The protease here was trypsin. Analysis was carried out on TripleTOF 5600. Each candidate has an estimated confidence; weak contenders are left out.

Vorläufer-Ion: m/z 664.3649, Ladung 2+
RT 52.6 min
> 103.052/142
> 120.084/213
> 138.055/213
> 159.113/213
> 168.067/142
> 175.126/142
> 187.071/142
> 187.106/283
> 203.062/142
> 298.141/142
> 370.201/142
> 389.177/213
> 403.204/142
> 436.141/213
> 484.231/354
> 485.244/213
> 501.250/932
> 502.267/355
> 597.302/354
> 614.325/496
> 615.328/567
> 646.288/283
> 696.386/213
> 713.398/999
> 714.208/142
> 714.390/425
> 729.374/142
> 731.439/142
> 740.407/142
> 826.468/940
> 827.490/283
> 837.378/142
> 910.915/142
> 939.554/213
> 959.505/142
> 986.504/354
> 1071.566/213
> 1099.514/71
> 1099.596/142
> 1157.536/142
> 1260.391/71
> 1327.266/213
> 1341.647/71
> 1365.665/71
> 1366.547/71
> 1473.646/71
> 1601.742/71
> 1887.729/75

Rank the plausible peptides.
- SVDSLIVIPNDR, very high

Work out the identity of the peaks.
159.113	a2
187.106	b2
484.231	b5-H2O
501.250	y4
597.302	y5-NH3
614.325	y5
615.328	b6
696.386	b7-H2O
713.398	y6
714.390	b7
826.468	y7
827.490	b8
939.554	y8

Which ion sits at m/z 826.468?
Ion: y7. m/z: 826.468. Corresponds to the last 7 residues (IVIPNDR), charge 1+.

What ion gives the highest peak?
Identity of m/z 713.398: y6 - the last 6 residues (VIPNDR), charge 1+.